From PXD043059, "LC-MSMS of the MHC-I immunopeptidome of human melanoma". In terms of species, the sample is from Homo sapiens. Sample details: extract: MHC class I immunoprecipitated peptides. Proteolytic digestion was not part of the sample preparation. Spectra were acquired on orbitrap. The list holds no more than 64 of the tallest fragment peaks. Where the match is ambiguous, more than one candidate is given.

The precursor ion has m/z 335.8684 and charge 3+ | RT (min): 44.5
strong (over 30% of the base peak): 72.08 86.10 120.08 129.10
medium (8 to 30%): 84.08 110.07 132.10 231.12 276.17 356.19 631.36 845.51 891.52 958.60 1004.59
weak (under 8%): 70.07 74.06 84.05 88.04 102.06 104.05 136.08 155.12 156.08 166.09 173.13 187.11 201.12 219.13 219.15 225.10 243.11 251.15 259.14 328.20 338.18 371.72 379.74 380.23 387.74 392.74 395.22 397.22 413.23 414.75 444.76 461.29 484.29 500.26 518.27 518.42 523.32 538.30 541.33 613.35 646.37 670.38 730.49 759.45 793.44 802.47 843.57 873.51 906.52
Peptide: VFKFKHSL
Match confidence: firm, 99%
Modified residues: none
Calculated monoisotopic mass: 1004.5807 Da
Backbone bonds with an ion: 6 of 7
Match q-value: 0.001
From protein: Zinc finger protein ZFAT (ZFAT, Q9P243)
Position in protein: 279-286
Order not fixed by the main ion series: H6-S7
Peaks accounted for: 72.08: imm(V), 86.10: imm(L/I), 120.08: imm(F), 84.08: imm(K-NH3), 132.10: y1+, 631.36: y5+, 356.19: y3+, 110.07: imm(H), 276.17: internal-FK, 906.52: y7+, 338.18: y3-H2O+, 201.12: y2-H2O+, 484.29: y4+, 613.35: y5-H2O+, 759.45: y6+, 413.23: internal-FKH, 225.10: internal-HS, 500.26: internal-FKHS, 444.76: y7-H2O++, 219.15: a2+